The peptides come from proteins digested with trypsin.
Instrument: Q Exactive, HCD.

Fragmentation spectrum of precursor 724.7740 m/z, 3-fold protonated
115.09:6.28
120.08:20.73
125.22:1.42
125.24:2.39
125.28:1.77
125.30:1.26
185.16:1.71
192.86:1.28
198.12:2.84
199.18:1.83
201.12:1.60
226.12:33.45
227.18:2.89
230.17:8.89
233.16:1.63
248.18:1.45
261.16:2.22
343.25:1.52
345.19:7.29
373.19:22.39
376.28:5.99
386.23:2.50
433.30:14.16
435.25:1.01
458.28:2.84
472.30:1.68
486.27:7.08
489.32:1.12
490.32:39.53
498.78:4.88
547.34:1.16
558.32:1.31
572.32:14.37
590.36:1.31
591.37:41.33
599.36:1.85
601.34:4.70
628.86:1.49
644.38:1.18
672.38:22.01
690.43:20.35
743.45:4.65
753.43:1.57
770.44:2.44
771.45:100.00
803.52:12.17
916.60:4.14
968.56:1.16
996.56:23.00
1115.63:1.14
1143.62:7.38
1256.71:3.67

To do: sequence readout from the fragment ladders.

For precursor m/z 724.7740 and charge 3+: neutral mass 2171.300 Da.

We read the y series from the C-terminus, starting from water plus a proton (19.018):
y1 376.28: +357.26 = K(+229.16)
y2 433.30: +57.02 = G
y3 490.32: +57.02 = G
y4 591.37: +101.05 = T
y5 690.43: +99.06 = V
y6 803.52: +113.09 = L/I
y7 916.60: +113.08 = L/I
Last y -> MH+ (whole peptide): 1255.71 = an unread stretch

b series from the N-terminal end, starting value H+ (1.007):
b1 343.25: +342.24 = L/I with the terminal +229.16
b2 472.30: +129.05 = E
b3 601.34: +129.04 = E
b4 672.38: +71.04 = A
b5 771.45: +99.07 = V
b7 996.56: +225.11 = maybe P + Q; order not shown
b8 1143.62: +147.06 = F
b9 1256.71: +113.09 = L/I

These singly charged ions give only part of the sequence: [+229.1629]-LEEAV<225.11>FLLLVTGGK[+229.1629]. L is written for L/I.

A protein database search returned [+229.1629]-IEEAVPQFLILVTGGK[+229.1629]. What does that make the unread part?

225.11: PQ, 225.111 by calculation
Total: 2171.297 Da calculated, 2171.300 Da from the precursor.

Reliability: 0.99
Peaks accounted for: immonium F (120.08) | internal PQ-CO (198.12) | internal LI-CO (199.18) | internal VT (201.12) | internal PQ (226.12) | internal LI (227.18) | intact tag (230.17) | internal FL-CO (233.16) | internal FL (261.16) | b1 (343.25) | internal PQF (373.19) | y1 (376.28) | y2 (433.30) | b2 (472.30) | internal PQFL (486.27) | y3 (490.32) | y4 (591.37) | internal PQFLI (599.36) | b3 (601.34) | a4 (644.38) | b4 (672.38) | y5 (690.43) | a5 (743.45) | b5-H2O (753.43) | b5 (771.45) | y6 (803.52) | y7 (916.60) | a7 (968.56) | b7 (996.56) | a8 (1115.63) | b8 (1143.62) | b9 (1256.71)